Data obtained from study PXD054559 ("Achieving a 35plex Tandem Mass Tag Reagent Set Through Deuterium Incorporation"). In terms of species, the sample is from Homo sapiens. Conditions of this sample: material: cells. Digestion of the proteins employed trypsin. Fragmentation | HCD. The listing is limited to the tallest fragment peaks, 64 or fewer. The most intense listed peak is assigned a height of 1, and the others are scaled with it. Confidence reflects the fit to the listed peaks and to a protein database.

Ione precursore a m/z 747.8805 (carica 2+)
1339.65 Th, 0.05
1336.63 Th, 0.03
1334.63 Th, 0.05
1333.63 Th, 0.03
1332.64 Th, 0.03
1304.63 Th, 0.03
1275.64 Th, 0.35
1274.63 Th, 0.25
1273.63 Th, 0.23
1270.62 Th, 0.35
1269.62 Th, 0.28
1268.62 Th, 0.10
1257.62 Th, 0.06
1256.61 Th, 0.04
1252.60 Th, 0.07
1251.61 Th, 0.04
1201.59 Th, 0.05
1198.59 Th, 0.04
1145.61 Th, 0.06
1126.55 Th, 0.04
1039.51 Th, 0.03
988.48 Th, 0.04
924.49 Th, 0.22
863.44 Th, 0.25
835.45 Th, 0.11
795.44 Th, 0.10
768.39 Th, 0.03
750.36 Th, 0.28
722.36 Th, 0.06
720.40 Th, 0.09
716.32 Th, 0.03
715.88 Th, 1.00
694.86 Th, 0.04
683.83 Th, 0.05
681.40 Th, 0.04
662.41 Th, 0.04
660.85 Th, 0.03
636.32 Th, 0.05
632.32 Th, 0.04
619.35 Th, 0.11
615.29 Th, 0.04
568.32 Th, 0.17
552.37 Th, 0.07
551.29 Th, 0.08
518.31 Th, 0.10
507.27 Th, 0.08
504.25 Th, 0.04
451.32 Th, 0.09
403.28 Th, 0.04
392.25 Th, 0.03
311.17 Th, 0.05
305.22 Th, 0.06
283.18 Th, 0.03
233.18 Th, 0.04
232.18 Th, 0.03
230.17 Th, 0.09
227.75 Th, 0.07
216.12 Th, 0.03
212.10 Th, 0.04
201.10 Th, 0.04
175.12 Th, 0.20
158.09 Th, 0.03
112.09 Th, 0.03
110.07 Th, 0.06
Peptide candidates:
  (+304.21)-SDENIPGGVM(+15.99)R (99%)
Mods: a TMTpro tag on the N-terminus and oxidation on M10 | Share of listed intensity explained: 45% | Backbone bonds with an ion: 6 of 10 | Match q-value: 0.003 | Organism: Homo sapiens | Observed mass: 1493.746 Da
Assigned peaks: 112.09 is R-NH3 immonium, 158.09 is y1-NH3, 175.12 is y1, 305.22 is whole tag, 392.25 is b1, 507.27 is b2, 568.32 is y6-CH4SO, 615.29 is y6-NH3, 632.32 is y6, 636.32 is b3, 681.40 is y7-CH4SO, 715.88 is parent-CH4SO++, 722.36 is a4, 750.36 is b4, 795.44 is y8-CH4SO, 835.45 is a5, 863.44 is b5, 924.49 is y9-CH4SO, 988.48 is y9, 1039.51 is y10-CH4SO